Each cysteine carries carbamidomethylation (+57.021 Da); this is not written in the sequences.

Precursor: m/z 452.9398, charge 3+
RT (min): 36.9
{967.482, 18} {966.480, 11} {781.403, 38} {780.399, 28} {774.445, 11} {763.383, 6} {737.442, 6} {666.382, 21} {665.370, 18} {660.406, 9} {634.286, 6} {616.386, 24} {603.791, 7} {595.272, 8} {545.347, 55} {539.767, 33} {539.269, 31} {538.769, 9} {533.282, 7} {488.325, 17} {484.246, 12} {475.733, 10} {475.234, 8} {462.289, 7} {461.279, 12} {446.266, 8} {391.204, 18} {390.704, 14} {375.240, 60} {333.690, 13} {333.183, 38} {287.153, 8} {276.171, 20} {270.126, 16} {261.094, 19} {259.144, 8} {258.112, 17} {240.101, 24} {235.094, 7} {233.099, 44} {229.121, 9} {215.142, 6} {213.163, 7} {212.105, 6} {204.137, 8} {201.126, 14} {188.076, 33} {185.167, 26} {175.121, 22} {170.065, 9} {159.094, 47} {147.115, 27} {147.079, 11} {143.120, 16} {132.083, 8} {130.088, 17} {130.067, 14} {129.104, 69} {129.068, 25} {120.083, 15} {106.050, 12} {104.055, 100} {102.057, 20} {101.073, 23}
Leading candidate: LKELEQAGIVTR
Confidence in the match: very strong
Alternative assignments: nothing close
PTMs: none; Formula: C59H105N17O19; Calculated mass: 1355.7773 Da; Precursor mass error: +14.9 ppm; Explained intensity: 20%; Bonds covered: 6 of 11; Protein match: Transcriptional regulator (CKN69_13060, A0A4R9CGL8); Taxon: Carnobacterium divergens; Neutral mass: 1355.798 Da
Peaks accounted for:
- y1, 175.12
- y2, 276.17
- y3, 375.24
- y4, 488.33
- y5, 545.35
- y6, 616.39
- y2-NH3, 259.14
- immonium Q, 101.07
- immonium E, 102.06

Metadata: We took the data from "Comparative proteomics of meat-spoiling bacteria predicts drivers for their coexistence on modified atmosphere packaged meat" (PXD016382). The proteins underwent trypsin digestion. Fragmentation was carried out by HCD, with Q Exactive HF-X as the instrument.